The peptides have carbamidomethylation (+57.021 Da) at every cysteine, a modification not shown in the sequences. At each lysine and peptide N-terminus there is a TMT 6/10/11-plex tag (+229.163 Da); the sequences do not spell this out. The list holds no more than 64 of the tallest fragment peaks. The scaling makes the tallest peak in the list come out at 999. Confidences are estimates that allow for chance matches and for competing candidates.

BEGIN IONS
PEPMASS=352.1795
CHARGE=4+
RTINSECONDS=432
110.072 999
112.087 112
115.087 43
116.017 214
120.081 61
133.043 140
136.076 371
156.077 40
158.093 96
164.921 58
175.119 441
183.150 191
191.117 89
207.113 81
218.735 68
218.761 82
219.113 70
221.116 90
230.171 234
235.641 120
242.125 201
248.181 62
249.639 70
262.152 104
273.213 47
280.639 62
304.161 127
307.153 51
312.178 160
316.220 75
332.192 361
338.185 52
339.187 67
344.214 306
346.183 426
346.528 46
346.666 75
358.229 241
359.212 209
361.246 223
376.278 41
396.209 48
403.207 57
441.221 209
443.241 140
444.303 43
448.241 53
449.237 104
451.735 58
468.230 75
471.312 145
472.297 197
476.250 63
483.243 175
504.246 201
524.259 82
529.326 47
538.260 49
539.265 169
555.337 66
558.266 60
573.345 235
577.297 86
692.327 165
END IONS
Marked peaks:
175.119  y1
312.178  y2
449.237  y3
577.297  y4
692.327  y5
346.666  y5++
403.207  y6++
451.735  y7++
344.214  b1
504.246  b2
158.093  y1-NH3
280.639  y4-NH3++
316.220  a1
476.250  a2
110.072  imm H
112.087  imm R-NH3
133.043  imm C(cam)
230.171  cleaved tag
Possible identities: {"NCPIDQHHR": "99%"}
Modifications: only the fixed ones; Molecular formula: C55[13C]4H93N20[15N]O17S; Calculated monoisotopic mass: 1404.6884 Da; Precursor mass error: +0.4 ppm; Backbone bonds with an ion: 8 of 8; Stretches of unproven order: none

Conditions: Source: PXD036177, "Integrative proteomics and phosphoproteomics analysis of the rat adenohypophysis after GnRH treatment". Sample species: Rattus norvegicus. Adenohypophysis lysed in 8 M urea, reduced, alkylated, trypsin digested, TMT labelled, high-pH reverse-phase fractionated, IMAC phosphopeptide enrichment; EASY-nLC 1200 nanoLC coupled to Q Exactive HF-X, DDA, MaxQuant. Digestion was done with trypsin. Precursor fragmentation: HCD.